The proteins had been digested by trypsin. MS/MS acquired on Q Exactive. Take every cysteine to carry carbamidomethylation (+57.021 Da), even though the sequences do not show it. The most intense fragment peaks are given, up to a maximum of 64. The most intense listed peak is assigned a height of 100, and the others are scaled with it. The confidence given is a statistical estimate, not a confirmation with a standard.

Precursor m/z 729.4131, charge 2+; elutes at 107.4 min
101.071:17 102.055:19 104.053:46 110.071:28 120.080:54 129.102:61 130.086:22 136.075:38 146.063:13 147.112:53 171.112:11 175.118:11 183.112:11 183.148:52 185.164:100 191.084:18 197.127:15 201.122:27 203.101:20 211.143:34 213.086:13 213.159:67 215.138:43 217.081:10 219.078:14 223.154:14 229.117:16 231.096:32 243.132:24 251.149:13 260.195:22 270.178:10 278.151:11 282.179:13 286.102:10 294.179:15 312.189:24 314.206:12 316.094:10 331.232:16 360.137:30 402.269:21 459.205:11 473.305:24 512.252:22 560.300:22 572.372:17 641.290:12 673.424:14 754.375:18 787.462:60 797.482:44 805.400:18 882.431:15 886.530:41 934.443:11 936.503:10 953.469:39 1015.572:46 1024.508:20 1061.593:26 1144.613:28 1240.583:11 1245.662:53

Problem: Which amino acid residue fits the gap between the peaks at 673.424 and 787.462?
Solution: Spacing 114.038 -> asparagine (N), residue mass 114.043.

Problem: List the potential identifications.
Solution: VLTEEVNTVAAALK (near certain, 99%)

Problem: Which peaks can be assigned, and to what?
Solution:
y1 147.112
y2 260.195
y3 331.232
y4 402.269
y5 473.305
y6 572.372
y7 673.424
y8 787.462
y9 886.530
y10 1015.572
y11 1144.613
y12 1245.662
b2 213.159
b3 314.206
y1-H2O 129.102
y1-NH3 130.086
a2 185.164
int(TEE) 360.137
int(TEEV) 459.205
imm E 102.055
Another precursor seems to contribute: MSDTAAQLESFMK [z=2] - b2 219.078, y2 278.151, y4 512.252, y5 641.290, y6 754.375, y7 882.431, y8 953.469, y9 1024.508, y11 1240.583